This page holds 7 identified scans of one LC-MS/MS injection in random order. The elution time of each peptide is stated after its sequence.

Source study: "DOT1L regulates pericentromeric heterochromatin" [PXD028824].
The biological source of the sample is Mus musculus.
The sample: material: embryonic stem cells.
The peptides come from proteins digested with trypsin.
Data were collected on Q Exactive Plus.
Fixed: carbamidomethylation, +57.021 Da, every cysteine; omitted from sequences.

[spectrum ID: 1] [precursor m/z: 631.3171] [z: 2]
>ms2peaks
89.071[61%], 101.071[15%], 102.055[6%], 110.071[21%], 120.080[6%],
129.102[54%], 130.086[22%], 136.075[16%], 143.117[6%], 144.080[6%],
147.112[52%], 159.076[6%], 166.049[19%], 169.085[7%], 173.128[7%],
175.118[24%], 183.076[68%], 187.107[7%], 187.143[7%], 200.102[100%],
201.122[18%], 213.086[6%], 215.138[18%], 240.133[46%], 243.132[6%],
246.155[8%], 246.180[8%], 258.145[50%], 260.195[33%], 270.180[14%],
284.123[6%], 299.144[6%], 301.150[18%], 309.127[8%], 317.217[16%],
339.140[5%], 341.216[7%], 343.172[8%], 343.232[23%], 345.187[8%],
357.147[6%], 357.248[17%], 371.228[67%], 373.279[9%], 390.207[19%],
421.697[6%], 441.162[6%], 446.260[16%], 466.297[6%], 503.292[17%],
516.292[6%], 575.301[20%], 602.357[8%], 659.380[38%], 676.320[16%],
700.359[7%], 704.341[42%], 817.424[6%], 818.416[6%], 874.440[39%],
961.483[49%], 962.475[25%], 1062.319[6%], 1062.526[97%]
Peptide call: AQTSGIEEEAVK
Probability: 0.99
Other candidates: none in contention
Peak identities:
mz,ion
101.071,imm(Q)
102.055,imm(E)
129.102,y1-H2O
130.086,y1-NH3
147.112,y1
183.076,b2-NH3
200.102,b2
215.138,internal IE-CO
240.133,internal SGI-H2O
243.132,internal IE
246.180,y2
258.145,internal SGI
284.123,b3-NH3
301.150,b3
317.217,y3
446.260,y4
575.301,y5
704.341,y6
817.424,y7
874.440,y8
961.483,y9
1062.526,y10
RT (min): 37.7

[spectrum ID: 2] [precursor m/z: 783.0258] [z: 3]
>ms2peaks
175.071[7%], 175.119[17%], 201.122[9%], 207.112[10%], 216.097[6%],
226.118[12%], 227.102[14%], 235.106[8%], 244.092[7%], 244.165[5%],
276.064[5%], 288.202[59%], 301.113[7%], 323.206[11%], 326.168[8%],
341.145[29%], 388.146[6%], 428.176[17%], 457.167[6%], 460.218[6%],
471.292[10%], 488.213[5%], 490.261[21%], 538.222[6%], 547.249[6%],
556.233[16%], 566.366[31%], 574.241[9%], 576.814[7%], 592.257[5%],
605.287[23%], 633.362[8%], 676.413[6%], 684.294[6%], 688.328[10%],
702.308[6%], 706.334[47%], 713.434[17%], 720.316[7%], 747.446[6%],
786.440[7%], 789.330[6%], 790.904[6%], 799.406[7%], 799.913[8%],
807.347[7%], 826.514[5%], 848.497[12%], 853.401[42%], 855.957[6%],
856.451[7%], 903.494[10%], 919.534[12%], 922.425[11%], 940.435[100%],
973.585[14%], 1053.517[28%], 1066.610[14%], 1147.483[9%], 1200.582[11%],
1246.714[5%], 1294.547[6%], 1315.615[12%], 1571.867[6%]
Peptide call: SSSGSSVQSPQDFLSFTDSDLR
Probability: 0.99
Other candidates: none in contention
Peak identities:
mz,ion
175.071,b2
175.119,y1
201.122,internal LS
207.112,internal SF-CO
216.097,internal QS
226.118,internal PQ
235.106,internal SF
244.092,b3-H2O
288.202,y2
301.113,b4-H2O
341.145,internal PQD
388.146,b5-H2O
428.176,internal SPQD
488.213,internal PQDF
490.261,y4
574.241,b7-H2O
592.257,b7
605.287,y5
688.328,y6-H2O
702.308,b8-H2O
706.334,y6
720.316,b8
789.330,b9-H2O
807.347,b9
853.401,y7
922.425,y8-H2O
940.435,y8
1053.517,y9
1147.483,b12
1200.582,y10
1294.547,b13
1315.615,y11
RT (min): 95.6

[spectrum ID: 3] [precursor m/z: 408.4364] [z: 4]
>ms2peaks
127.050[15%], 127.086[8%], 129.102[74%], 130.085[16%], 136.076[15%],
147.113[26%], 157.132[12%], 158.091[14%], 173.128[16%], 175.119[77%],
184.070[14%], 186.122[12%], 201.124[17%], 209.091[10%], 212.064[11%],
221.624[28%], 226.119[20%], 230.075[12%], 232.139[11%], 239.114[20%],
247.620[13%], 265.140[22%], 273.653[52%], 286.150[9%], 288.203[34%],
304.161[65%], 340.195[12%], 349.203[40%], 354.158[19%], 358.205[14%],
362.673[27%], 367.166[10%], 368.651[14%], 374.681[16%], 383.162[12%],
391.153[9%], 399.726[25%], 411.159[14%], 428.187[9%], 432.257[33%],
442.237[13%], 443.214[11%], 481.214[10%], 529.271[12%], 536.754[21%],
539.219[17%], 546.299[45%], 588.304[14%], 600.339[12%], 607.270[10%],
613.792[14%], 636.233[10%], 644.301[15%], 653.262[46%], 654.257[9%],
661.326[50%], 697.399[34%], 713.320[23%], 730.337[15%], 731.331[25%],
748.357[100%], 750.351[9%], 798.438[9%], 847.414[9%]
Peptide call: MGDTHQNVSDNKER
Probability: 0.99
Other candidates: none in contention
Peak identities:
mz,ion
158.091,y1-NH3
175.119,y1
230.075,internal DN
239.114,internal TH
265.140,y4-NH3++
273.653,y4++
286.150,y2-H2O
304.161,y2
374.681,y6++
411.159,internal GDTH
432.257,y3
443.214,y11+++
481.214,internal THQN
529.271,y4-NH3
536.754,y9-NH3++
546.299,y4
613.792,y10++
644.301,y5-NH3
661.326,y5
713.320,y12-NH3++
730.337,y6-H2O
731.331,y6-NH3
748.357,y6
750.351,y13++
847.414,y7
RT (min): 20.8

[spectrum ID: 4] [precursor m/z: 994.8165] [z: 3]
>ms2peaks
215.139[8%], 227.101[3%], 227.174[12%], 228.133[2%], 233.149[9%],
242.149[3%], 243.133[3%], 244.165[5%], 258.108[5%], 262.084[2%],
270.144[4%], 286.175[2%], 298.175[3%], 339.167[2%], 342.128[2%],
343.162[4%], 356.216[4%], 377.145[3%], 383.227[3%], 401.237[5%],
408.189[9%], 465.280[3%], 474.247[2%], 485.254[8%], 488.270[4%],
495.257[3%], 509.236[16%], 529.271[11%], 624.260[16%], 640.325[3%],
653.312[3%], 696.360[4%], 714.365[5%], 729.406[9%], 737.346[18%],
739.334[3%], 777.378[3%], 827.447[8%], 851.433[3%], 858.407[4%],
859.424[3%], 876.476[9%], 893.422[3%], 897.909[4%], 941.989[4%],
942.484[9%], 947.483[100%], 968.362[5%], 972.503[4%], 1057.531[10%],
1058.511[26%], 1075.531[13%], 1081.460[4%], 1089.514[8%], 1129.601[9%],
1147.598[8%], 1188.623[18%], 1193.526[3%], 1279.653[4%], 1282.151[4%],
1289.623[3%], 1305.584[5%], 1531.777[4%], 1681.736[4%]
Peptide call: LLEETQLDM(ox)SEFDNLLQPIIDTCTK
Probability: 0.99
Other candidates: none in contention
Peak identities:
mz,ion
215.139,internal LE-CO
227.174,b2
228.133,internal NL
242.149,internal QL
243.133,internal LE
262.084,internal TC
343.162,internal DNL
356.216,b3
377.145,internal FDN
408.189,y3
474.247,y8++
485.254,b4
509.236,y4
529.271,y9-H2O++
624.260,y5
696.360,b6-H2O
714.365,b6
737.346,y6
827.447,b7
942.484,b8
947.483,y8
1057.531,y9-H2O
1058.511,y9-NH3
1075.531,y9
1089.514,b9
1188.623,y10
1305.584,b11
1681.736,b14
RT (min): 106.2

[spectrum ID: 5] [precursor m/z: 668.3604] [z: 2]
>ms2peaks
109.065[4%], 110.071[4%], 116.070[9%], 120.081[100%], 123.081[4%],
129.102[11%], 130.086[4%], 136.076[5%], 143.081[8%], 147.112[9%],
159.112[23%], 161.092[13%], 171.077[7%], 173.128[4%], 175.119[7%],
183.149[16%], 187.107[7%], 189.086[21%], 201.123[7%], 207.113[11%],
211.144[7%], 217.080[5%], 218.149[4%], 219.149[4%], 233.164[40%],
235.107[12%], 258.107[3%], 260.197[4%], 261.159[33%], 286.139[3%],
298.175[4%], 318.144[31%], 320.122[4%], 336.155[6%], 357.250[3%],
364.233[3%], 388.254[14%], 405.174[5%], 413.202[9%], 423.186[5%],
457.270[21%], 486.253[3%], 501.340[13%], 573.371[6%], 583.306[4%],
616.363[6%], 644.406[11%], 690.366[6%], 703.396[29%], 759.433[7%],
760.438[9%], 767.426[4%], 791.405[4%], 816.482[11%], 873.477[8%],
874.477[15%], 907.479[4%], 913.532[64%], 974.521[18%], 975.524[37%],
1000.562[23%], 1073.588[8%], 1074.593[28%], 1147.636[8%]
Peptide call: STFSPISDLGLAK
Probability: 0.99
Other candidates: none in contention
Peak identities:
mz,ion
120.081,imm(F)
129.102,y1-H2O
130.086,y1-NH3
147.112,y1
161.092,a2
171.077,b2-H2O
183.149,internal PI-CO
189.086,b2
201.123,y2-NH3
207.113,internal FS-CO
211.144,internal PI
218.149,y2
235.107,internal FS
286.139,internal DLG
298.175,internal SPI
318.144,b3-H2O
336.155,b3
388.254,y4
405.174,b4-H2O
413.202,internal PISD
423.186,b4
457.270,y9++
501.340,y5
583.306,internal PISDLG
616.363,y6
703.396,y7
816.482,y8
913.532,y9
1000.562,y10
1147.636,y11
RT (min): 83.5

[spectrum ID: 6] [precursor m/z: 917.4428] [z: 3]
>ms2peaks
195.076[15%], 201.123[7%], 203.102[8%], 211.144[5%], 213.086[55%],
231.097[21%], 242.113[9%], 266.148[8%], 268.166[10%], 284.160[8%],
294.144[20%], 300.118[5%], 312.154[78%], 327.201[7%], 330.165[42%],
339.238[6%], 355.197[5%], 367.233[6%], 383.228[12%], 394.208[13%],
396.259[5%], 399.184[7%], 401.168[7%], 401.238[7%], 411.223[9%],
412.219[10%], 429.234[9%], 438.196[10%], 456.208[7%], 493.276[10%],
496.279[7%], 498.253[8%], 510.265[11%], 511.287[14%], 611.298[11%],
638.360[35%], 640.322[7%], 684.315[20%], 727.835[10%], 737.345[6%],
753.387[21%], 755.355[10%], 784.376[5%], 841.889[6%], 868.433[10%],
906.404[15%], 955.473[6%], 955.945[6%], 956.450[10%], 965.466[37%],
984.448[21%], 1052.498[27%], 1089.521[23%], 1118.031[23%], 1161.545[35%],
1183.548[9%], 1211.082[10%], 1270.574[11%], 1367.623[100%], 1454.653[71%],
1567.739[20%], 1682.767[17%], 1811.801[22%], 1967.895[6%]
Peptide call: ETVVSGPLGVEDISPSMSPDDKSFTR
Probability: 0.99
Other candidates: none in contention
Peak identities:
mz,ion
201.123,internal TV
203.102,a2
211.144,internal PL
213.086,b2-H2O
231.097,b2
242.113,internal SGP
268.166,internal GPL
300.118,internal SPD
312.154,b3-H2O
330.165,b3
355.197,internal SGPL
367.233,internal PLGV
401.168,internal GVED
401.238,a4
411.223,b4-H2O
429.234,b4
456.208,internal PDDK
496.279,internal PLGVE
498.253,b5-H2O
510.265,y4
611.298,internal PLGVED
638.360,y5
684.315,y12++
727.835,y13++
753.387,y6
784.376,y14++
841.889,y15++
906.404,y16++
955.945,y17++
956.450,y17++ isotope
965.466,y8
984.448,y18++
1052.498,y9
1089.521,y20++
1118.031,y21++
1161.545,y22++
1183.548,y10
1211.082,y23++
1270.574,y11
1367.623,y12
1454.653,y13
1567.739,y14
1682.767,y15
1811.801,y16
1967.895,y18
RT (min): 84.4

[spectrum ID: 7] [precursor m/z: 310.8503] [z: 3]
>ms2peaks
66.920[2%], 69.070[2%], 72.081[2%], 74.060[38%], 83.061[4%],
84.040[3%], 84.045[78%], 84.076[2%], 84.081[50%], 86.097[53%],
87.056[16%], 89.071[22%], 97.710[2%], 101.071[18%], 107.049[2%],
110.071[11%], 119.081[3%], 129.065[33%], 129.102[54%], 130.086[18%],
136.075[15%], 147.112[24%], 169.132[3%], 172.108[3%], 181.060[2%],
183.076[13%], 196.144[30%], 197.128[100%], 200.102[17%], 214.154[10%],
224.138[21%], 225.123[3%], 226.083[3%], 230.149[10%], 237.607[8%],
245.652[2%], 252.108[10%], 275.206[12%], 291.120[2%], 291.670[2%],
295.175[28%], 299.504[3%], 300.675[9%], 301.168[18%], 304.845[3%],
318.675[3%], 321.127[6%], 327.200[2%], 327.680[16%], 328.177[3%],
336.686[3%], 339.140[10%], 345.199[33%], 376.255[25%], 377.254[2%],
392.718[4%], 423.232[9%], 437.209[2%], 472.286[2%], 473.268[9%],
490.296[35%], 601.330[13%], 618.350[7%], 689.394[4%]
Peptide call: QIAQNTKK
Probability: 0.99
Other candidates: none in contention
Peak identities:
mz,ion
74.060,y1++
84.045,imm(Q-NH3)
84.081,imm(K-NH3)
86.097,imm(L/I)
87.056,imm(N)
101.071,a1
129.102,y1-H2O
130.086,y1-NH3
147.112,y1
172.108,internal AQ-CO
200.102,internal AQ
214.154,a2
224.138,b2-H2O
225.123,b2-NH3
230.149,internal TK
245.652,y4++
275.206,y2
295.175,b3-H2O
300.675,y5-H2O++
301.168,y5-NH3++
304.845,p-H2O+++
336.686,y6-NH3++
345.199,y6++
376.255,y3
392.718,b7++
423.232,b4-H2O
472.286,y4-H2O
473.268,y4-NH3
490.296,y4
601.330,y5-NH3
618.350,y5
689.394,y6
RT (min): 15.4